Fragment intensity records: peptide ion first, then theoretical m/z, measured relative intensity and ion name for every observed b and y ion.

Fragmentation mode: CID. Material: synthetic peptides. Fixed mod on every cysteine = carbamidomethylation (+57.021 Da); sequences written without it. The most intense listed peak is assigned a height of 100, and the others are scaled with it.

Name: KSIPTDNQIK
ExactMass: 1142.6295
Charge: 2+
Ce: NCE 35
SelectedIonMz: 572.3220
mz_array: [216.134,260.197,264.163,321.676,329.218,378.698,388.255,408.217,426.271,442.727,464.759,499.269,502.298,527.319,617.325,642.346,718.373,756.389,815.426,884.447,928.510,997.531,1015.542]
intensity_array: [3,2,1,1,14,1,1,6,1,1,6,1,29,1,3,23,3,1,100,5,13,10,33]
ann: ["b2","y2","b5++","b6++","b3","b7++","y3","y7++","b4","b8++","y8++","b9++","y4","b5","y5","b6","y6","b7","y7","b8","y8","b9","y9"]

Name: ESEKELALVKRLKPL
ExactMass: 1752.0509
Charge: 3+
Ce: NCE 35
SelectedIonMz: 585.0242
mz_array: [217.082,229.155,237.613,302.135,313.721,346.124,357.250,358.677,377.769,394.195,427.303,450.737,470.334,474.219,483.845,500.271,519.363,575.905,603.262,626.435,640.427,642.370,698.912,704.474,716.346,754.530,762.959,768.995,787.383,811.485,812.511,853.598,900.467,966.682,999.536,1037.719,1127.631,1150.803,1283.732,1396.816]
intensity_array: [1,32,1,1,2,1,3,1,2,1,5,1,23,2,6,1,17,16,1,4,26,2,8,15,1,100,54,8,2,9,5,4,2,1,1,1,1,1,1,1]
ann: ["b2","y2","b4++","b5++","y5++","b3","y3","b6++","y6++","b7++","y7++","b8++","y4","b4","y8++","b9++","y9++","y10++","b5","y5","y11++","b11++","b12++","y12++","b6","y6","b13++","y13++","b7","b14++","y14++","y7","b8","y8","b9","y9","b10","y10","b11","b12"]

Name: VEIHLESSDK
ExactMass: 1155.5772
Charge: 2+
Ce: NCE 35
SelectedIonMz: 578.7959
mz_array: [229.118,262.140,283.127,296.676,342.202,349.172,361.198,404.714,408.198,436.204,448.230,464.740,479.261,505.743,529.262,565.246,592.345,678.330,721.388,808.420,815.389,895.452,928.473,1010.479,1057.516]
intensity_array: [21,2,1,1,3,3,1,1,36,17,1,100,14,1,15,23,10,52,15,3,59,2,35,11,3]
ann: ["b2","y2","y5++","b5++","b3","y3","b6++","b7++","y7++","y4","b8++","y8++","b4","b9++","y9++","y5","b5","y6","b6","b7","y7","b8","y8","b9","y9"]

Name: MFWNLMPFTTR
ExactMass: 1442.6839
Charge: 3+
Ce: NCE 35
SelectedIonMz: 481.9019
mz_array: [175.119,189.111,262.645,279.116,311.171,376.692,377.214,433.234,465.195,490.255,524.283,579.238,583.295,621.336,656.829,692.323,752.376,823.363,865.460,920.416]
intensity_array: [7,3,8,2,40,6,2,2,26,1,8,7,6,99,2,100,1,39,1,1]
ann: ["y1","y3++","y4++","b2","y5++","y6++","y3","y7++","b3","y8++","y4","b4","y9++","y5","y10++","b5","y6","b6","y7","b7"]

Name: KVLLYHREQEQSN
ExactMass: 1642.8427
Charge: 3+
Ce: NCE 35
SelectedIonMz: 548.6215
mz_array: [171.131,220.093,228.171,309.205,341.255,348.151,377.734,454.339,455.785,477.194,514.231,520.306,584.335,595.763,605.253,617.402,648.857,652.305,708.847,712.886,734.295,754.461,756.402,758.381,890.396,910.562,1027.455,1039.605,1167.663,1190.518,1296.706,1303.603]
intensity_array: [1,18,2,1,1,4,6,2,6,3,4,6,19,7,1,4,31,8,33,89,9,2,100,82,5,1,1,1,1,1,1,1]
ann: ["b3++","y2","b2","b5++","b3","y3","b6++","b4","b7++","y4","y8++","b8++","b9++","y9++","y5","b5","b10++","y10++","y11++","b11++","y6","b6","b12++","y12++","y7","b7","y8","b8","b9","y9","b10","y10"]

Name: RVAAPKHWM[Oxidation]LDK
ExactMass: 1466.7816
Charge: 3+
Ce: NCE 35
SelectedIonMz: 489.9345
mz_array: [147.113,188.116,199.629,248.156,256.177,261.633,262.140,312.203,327.214,354.673,375.224,380.732,398.251,423.202,473.772,495.304,522.259,535.776,547.290,571.295,603.832,623.399,656.348,661.345,708.339,760.458,845.397,946.537,973.492,1070.545,1212.619]
intensity_array: [7,1,3,3,1,3,3,4,3,2,9,9,36,100,39,3,5,5,11,5,29,75,3,46,26,1,13,1,1,1,1]
ann: ["y1","y3++","b4++","b5++","b2","y4++","y2","b6++","b3","y5++","y3","b7++","b4","y6++","b8++","b5","y4","y8++","b9++","y9++","b10++","b6","y11++","b11++","y5","b7","y6","b8","y7","y8","y10"]

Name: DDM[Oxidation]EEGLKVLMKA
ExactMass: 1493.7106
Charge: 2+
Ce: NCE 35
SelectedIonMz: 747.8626
mz_array: [218.150,231.061,345.223,349.190,378.097,430.275,462.274,507.139,517.229,559.318,561.343,632.836,636.182,639.291,689.438,690.349,703.339,802.522,806.287,859.543,934.382,988.586,1033.451,1117.629,1146.535,1264.664,1277.575,1405.670]
intensity_array: [4,1,2,11,5,3,18,6,23,8,18,100,15,23,66,73,85,7,21,29,7,17,21,8,20,1,31,1]
ann: ["y2","b2","y6++","y3","b3","y8++","y4","b4","b9++","y10++","y5","y11++","b5","b11++","y6","y12++","b12++","y7","b7","y8","b8","y9","b9","y10","b10","y11","b11","b12"]

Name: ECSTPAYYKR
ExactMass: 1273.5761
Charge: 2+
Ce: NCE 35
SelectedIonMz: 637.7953
mz_array: [290.081,303.214,350.692,377.113,399.219,449.743,466.277,478.160,493.259,573.274,575.213,629.341,700.378,797.430,809.313,898.478,972.377,985.510,1100.472,1145.541]
intensity_array: [4,2,1,1,6,2,7,2,3,14,3,100,2,37,1,6,1,10,4,1]
ann: ["b2","y2","y5++","b3","y6++","y7++","y3","b4","y8++","y9++","b5","y4","y5","y6","b7","y7","b8","y8","b9","y9"]

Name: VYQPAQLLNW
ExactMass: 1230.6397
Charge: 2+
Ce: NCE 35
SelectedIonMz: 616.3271
mz_array: [205.097,263.139,319.140,391.198,432.224,488.250,545.308,559.287,673.367,687.346,744.404,800.430,841.457,913.514,969.515,1027.557]
intensity_array: [13,5,15,21,8,5,86,18,7,100,3,4,45,23,1,20]
ann: ["y1","b2","y2","b3","y3","b4","y4","b5","y5","b6","y6","b7","y7","b8","y8","b9"]

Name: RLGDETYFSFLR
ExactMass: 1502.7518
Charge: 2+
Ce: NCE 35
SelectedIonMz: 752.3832
mz_array: [270.192,288.203,327.214,418.201,435.271,442.241,467.245,491.735,522.303,535.251,571.283,589.280,608.785,617.791,665.327,669.372,672.331,674.333,832.435,835.394,933.483,982.463,1062.526,1069.495,1177.552,1216.563,1234.574,1329.647,1347.658]
intensity_array: [1,1,3,2,2,64,1,1,3,1,9,1,1,1,1,4,3,1,4,8,20,9,100,8,2,16,9,18,14]
ann: ["b2","y2","b3","b7++","y3","b4","y7++","b8++","y4","b9++","b5","y9++","b10++","y10++","b11++","y5","b6","y11++","y6","b7","y7","b8","y8","b9","y9","b10","y10","b11","y11"]

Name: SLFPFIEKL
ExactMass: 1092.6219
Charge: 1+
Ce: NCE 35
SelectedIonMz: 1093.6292
mz_array: [389.239,445.245,502.324,592.313,649.392,705.397,746.445,834.440,893.513,962.535,1006.597]
intensity_array: [7,2,11,10,2,30,100,31,36,12,1]
ann: ["y3","b4","y4","b5","y5","b6","y6","b7","y7","b8","y8"]

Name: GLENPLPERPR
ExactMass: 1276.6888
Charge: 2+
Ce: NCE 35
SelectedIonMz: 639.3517
mz_array: [272.172,300.155,327.688,384.230,414.198,428.273,432.756,489.778,503.769,511.251,552.296,554.299,557.315,610.841,624.335,654.368,767.452,850.430,864.505,978.548,1006.532,1103.584,1107.591]
intensity_array: [16,2,7,5,4,29,32,100,1,6,1,10,1,2,12,40,4,10,18,4,14,4,1]
ann: ["y2","b3","y5++","y6++","b4","y3","y7++","y8++","b9++","b5","b10++","y9++","y4","y10++","b6","y5","y6","b8","y7","y8","b9","b10","y9"]

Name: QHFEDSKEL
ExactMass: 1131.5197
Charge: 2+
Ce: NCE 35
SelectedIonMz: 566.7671
mz_array: [261.145,266.125,296.153,329.135,372.651,389.239,413.193,434.208,436.698,476.271,501.220,502.738,542.236,591.298,657.263,720.341,744.295,867.409,872.390,1001.432,1004.468]
intensity_array: [15,12,1,1,1,11,9,1,2,100,56,16,5,29,25,29,6,83,17,1,1]
ann: ["y2","b2","y5++","b5++","b6++","y3","b3","y7++","b7++","y4","b8++","y8++","b4","y5","b5","y6","b6","y7","b7","b8","y8"]